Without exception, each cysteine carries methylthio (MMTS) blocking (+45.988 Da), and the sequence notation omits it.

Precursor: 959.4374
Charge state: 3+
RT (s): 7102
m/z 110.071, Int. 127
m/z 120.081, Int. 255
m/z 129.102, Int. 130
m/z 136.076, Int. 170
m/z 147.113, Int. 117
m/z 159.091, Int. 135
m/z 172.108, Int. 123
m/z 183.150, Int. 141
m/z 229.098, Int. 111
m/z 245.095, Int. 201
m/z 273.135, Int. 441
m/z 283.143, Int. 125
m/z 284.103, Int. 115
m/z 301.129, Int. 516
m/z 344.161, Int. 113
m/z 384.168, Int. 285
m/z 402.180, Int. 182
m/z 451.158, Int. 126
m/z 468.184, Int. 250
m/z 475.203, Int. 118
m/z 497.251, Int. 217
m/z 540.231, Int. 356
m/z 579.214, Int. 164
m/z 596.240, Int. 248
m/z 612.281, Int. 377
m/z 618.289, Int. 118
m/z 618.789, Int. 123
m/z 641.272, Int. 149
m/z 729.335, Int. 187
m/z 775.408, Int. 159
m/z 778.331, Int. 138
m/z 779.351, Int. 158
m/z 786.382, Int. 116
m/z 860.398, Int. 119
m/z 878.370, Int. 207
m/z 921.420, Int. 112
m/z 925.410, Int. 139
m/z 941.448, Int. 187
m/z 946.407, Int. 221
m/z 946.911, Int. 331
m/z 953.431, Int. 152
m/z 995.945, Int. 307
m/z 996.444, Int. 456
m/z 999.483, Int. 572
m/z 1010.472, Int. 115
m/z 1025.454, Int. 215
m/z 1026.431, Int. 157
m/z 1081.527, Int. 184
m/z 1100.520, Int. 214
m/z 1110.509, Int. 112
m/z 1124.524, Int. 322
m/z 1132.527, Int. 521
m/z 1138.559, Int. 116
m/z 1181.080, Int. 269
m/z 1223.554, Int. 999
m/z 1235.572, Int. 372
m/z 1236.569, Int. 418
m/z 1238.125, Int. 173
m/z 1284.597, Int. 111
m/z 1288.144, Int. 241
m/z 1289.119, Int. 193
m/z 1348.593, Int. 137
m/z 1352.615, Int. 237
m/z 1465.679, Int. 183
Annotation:
- 110.071: H immonium
- 120.081: F immonium
- 129.102: y1-18
- 136.076: Y immonium
- 147.113: y1
- 172.108: a2
- 468.184: b5-17
- 540.231: y4
- 596.240: b6-17
- 641.272: y5
- 778.331: y6
- 779.351: y12-18^2+
- 925.410: y7
- 953.431: parent-18^3+
- 1010.472: y16^2+
- 1100.520: y18-64^2+
- 1132.527: y18^2+
- 1284.597: y10-64
- 1348.593: y10
Match: QAGNNQPFTLDDVQYM[+15.9949]IFHTPFCK
Confidence: high
Lower-ranked matches: none in contention
Mods: oxidation on M16 | Chemical formula: C128H186N32O38S3 | Precursor error: +4.7 ppm | Bonds covered: 8 of 23 | Source protein: Hydroxymethylglutaryl-CoA synthase, mitochondrial (Hmgcs2, P22791) | Residues: 283-306 | Species: Rattus norvegicus | Order taken from the database: Q1-Q6, P7-F8, T9-Q14, Y15-I17, P21-C23

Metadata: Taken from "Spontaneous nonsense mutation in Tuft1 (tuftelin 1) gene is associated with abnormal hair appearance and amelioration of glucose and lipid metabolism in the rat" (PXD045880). The biological source of the sample is Rattus norvegicus. Sample details: strain: BXH6 recombinant inbred; material: liver; genotype: Tuft1 nonsense mutant. The proteins had been digested by trypsin. Tandem mass spectra were obtained on Orbitrap Exploris 480 by means of HCD fragmentation.